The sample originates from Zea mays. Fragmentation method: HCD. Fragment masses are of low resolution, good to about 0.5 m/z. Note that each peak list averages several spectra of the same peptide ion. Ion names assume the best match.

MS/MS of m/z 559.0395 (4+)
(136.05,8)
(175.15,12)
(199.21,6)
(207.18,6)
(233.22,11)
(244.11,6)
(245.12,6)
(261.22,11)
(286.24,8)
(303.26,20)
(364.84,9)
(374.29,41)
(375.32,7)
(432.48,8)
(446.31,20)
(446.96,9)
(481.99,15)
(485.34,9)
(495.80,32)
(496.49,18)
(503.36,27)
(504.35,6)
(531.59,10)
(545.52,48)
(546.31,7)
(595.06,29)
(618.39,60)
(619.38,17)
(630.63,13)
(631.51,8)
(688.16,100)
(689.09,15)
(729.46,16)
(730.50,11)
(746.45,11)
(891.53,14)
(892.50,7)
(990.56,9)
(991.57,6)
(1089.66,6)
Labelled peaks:
- 175.15: y1+
- 303.26: y3+
- 374.29: y4+
- 503.36: y5+
- 618.39: y6+
- 746.45: y7+
- 261.22: b2+
- 245.12: b4++
- 891.53: b8+
- 446.31: b8++
- 990.56: b9+
- 495.80: b9++
- 1089.66: b10+
- 545.52: b10++
- 595.06: b11++
- 630.63: b12++
- 688.16: b13++
- 286.24: y3-NH3+
- 485.34: y5-H2O+
- 729.46: y7-NH3+
- 233.22: a2+
- 375.32: y4+ 13C
- 504.35: y5+ 13C
- 619.38: y6+ 13C
- 892.50: b8+ 13C
- 991.57: b9+ 13C
Sequences that fit:
- LFVEHGAHVVVADIQDEAGAR, 99%
Mods: none; Calculated monoisotopic mass: 2232.1287 Da